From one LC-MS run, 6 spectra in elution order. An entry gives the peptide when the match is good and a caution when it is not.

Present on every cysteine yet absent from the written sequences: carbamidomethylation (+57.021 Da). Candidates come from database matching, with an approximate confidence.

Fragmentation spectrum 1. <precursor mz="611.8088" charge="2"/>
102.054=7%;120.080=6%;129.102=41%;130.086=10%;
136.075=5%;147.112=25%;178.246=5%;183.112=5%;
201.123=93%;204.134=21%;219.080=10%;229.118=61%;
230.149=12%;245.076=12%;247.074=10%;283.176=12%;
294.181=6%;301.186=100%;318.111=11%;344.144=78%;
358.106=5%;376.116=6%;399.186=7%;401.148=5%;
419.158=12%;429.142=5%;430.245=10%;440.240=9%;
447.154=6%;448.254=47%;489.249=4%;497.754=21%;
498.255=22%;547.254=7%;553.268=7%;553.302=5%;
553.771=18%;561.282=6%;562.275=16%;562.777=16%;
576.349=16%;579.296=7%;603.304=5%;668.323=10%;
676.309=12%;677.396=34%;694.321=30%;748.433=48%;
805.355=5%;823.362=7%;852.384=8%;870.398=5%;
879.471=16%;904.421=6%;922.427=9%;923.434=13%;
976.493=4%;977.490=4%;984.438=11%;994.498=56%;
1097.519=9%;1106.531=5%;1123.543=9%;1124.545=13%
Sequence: VEDMATKFPGK, 99%
Calculated monoisotopic mass: 1221.6064 Da | Residues whose order the peaks leave open: none
What each peak is: 147.11 y1; 204.13 y2; 301.19 y3; 448.25 y4; 576.35 y5; 677.40 y6; 748.43 y7; 879.47 y8; 440.24 y8++; 994.50 y9; 497.75 y9++; 1123.54 y10; 562.28 y10++; 229.12 b2; 344.14 b3; 922.43 b8; 129.10 y1-H2O; 130.09 y1-NH3; 283.18 y3-H2O; 430.25 y4-H2O; 976.49 y9-H2O; 553.27 y10-H2O++; 904.42 b8-H2O; 201.12 a2; 219.08 internal DM-CO; 230.15 internal TK; 245.08 internal ED; 247.07 internal DM; 318.11 internal DMA; 358.11 internal EDM-H2O; 376.12 internal EDM; 419.16 internal DMAT; 447.15 internal EDMA; 102.05 imm. E; 120.08 imm. F; 498.26 y9++ 13C; 562.78 y10++ 13C; 977.49 y9-H2O 13C

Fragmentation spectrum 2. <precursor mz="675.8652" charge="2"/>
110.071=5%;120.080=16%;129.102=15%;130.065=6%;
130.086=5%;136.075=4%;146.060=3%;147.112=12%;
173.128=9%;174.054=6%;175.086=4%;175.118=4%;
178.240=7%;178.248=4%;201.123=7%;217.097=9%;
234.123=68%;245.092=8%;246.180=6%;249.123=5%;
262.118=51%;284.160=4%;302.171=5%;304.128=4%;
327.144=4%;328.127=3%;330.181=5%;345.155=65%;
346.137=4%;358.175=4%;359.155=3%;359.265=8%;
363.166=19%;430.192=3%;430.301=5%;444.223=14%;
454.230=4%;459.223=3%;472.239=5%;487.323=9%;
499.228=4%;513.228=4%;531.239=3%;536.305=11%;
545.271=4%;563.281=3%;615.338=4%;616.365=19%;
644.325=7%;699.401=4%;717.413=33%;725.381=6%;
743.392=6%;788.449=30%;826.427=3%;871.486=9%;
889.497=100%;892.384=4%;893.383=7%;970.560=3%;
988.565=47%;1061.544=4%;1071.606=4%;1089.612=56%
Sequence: NFTVTATEGAIVK, 99%
Calculated monoisotopic mass: 1349.7191 Da | Residues whose order the peaks leave open: N1-F2
What each peak is: 147.11 y1; 246.18 y2; 359.27 y3; 430.30 y4; 487.32 y5; 616.37 y6; 717.41 y7; 788.45 y8; 889.50 y9; 988.57 y10; 1089.61 y11; 262.12 b2; 363.17 b3; 563.28 b5; 129.10 y1-H2O; 130.09 y1-NH3; 699.40 y7-H2O; 871.49 y9-H2O; 970.56 y10-H2O; 1071.61 y11-H2O; 536.31 y11-H2O++; 245.09 b2-NH3; 345.16 b3-H2O; 346.14 b3-NH3; 444.22 b4-H2O; 545.27 b5-H2O; 234.12 a2; 173.13 internal TV-CO; 201.12 internal TV; 249.12 internal FT; 284.16 internal TVT-H2O; 302.17 internal TVT; 359.16 internal ATEG; 120.08 imm. F

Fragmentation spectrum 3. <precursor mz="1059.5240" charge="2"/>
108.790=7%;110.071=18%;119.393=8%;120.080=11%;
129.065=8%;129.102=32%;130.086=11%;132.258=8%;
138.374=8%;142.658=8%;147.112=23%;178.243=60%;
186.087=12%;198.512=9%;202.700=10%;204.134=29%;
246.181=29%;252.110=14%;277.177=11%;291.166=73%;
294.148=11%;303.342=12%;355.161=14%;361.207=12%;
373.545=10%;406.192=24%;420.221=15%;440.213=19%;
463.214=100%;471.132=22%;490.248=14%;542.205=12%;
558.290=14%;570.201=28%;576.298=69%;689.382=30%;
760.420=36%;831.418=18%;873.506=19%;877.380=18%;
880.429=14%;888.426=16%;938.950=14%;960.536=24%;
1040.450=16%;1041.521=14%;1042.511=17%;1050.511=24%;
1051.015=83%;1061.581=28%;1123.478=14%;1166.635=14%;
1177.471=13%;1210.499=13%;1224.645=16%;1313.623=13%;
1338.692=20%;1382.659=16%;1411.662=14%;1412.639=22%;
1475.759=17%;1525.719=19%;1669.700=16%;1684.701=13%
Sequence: QLTDGQHNYTSIALLGDSGK, 99%
Calculated monoisotopic mass: 2117.0389 Da | Residues whose order the peaks leave open: Q1-L2, D4-Q6
What each peak is: 147.11 y1; 204.13 y2; 291.17 y3; 406.19 y4; 463.21 y5; 576.30 y6; 689.38 y7; 760.42 y8; 873.51 y9; 960.54 y10; 1061.58 y11; 1224.65 y12; 1338.69 y13; 1475.76 y14; 888.43 y17++; 938.95 y18++; 129.10 y1-H2O; 130.09 y1-NH3; 558.29 y6-H2O; 440.21 b4-H2O; 877.38 b8-NH3; 1040.45 b9-NH3; 1411.66 b13-H2O; 1412.64 b13-NH3; 1525.72 b14-NH3; 1050.51 precursor-H2O++; 1051.02 precursor-NH3++; 186.09 internal GQ; 252.11 internal HN; 110.07 imm. H

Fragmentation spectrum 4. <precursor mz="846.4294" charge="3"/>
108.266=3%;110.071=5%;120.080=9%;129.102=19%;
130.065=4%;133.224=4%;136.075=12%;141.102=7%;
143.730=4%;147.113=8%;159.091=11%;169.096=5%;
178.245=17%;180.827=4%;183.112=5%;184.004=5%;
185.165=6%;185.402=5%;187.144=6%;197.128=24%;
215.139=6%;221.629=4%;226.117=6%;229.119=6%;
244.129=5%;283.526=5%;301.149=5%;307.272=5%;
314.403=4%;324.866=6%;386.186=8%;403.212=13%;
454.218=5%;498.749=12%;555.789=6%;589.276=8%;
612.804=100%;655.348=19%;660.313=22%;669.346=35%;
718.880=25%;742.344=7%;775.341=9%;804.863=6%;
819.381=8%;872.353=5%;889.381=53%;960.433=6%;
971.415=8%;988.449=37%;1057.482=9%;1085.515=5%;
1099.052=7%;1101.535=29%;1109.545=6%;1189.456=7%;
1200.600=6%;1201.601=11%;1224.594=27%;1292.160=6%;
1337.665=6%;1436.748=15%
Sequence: IDLHRPYVDDIVLVNDAGEPMR, 90%
Calculated monoisotopic mass: 2536.2744 Da | Protein: Isoleucine--tRNA ligase (ileS, A0AAD1BKA8) | Protein positions: 647-668 | Residues whose order the peaks leave open: I1-D2, L3-D10, G18-E19, P20-R22
What each peak is: 403.21 y3; 589.28 y5; 660.31 y6; 775.34 y7; 889.38 y8; 988.45 y9; 1101.54 y10; 1200.60 y11; 229.12 b2; 1224.59 b10; 612.80 b10++; 669.35 b11++; 1436.75 b12; 718.88 b12++; 386.19 y3-NH3; 872.35 y8-NH3; 110.07 imm. H; 136.08 imm. Y

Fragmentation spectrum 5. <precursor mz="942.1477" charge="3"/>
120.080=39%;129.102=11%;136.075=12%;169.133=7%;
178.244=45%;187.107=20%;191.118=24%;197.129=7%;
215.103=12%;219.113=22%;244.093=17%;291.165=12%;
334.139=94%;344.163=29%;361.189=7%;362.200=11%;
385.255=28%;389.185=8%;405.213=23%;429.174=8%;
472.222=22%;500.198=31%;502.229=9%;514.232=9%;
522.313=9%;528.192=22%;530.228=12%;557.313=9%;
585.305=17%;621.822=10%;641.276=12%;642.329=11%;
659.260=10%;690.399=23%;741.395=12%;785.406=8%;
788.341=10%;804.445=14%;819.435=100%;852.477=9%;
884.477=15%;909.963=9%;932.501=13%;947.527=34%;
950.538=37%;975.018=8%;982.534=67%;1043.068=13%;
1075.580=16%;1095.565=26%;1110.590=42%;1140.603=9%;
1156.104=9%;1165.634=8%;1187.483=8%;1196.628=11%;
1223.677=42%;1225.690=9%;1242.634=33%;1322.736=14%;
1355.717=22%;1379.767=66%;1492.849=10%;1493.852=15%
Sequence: FADVNEGQPVM[Oxidation]QIGVLYKPNVFAGSK, 99%
Calculated monoisotopic mass: 2823.4266 Da | Residues whose order the peaks leave open: F1-A2, N5-Q8, P9-V10, M11-Q12, P19-F22, G24-K26
What each peak is: 291.17 y3; 362.20 y4; 819.44 y8; 947.53 y9; 1110.59 y10; 1223.68 y11; 1322.74 y12; 1379.77 y13; 1492.85 y14; 884.48 y16++; 982.53 y18++; 1196.63 y22++; 219.11 b2; 334.14 b3; 129.10 y1-H2O; 852.48 y16-CH4SO++; 950.54 y18-CH4SO++; 530.23 b5-NH3; 659.26 b6-NH3; 191.12 a2; 169.13 internal PV-CO; 187.11 internal DV-CO; 197.13 internal PV; 215.10 internal DV; 244.09 internal NE; 344.16 internal PVM[Oxidation]; 361.19 internal NVF; 389.19 internal M[Oxidation]QI; 429.17 internal NEGQ; 472.22 internal QPVM[Oxidation]; 585.31 internal PVM[Oxidation]QI; 642.33 internal PVM[Oxidation]QIG; 120.08 imm. F; 136.08 imm. Y; 1493.85 y14 13C

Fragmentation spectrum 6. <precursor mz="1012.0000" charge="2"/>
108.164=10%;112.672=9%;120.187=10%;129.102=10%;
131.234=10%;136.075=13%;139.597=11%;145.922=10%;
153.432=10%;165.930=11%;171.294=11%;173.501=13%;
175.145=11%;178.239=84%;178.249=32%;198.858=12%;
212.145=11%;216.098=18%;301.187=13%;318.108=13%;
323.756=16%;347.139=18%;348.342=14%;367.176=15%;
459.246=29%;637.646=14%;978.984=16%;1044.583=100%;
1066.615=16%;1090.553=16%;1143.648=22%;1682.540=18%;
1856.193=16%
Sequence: GMELGNDYVPIQGLVFDR, 60%; or none of these, 40%
What each peak is: 1044.58 y9; 1143.65 y10; 318.11 b3; 136.08 imm. Y

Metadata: Sample from Prevotella intermedia ATCC 25611 = DSM 20706. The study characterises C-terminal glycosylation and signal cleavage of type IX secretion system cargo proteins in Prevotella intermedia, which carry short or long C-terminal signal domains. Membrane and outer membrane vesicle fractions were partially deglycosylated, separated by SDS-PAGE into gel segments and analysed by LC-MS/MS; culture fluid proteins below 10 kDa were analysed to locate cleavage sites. Digestion enzyme: trypsin. Spectra were recorded on Orbitrap Fusion Lumos using HCD fragmentation.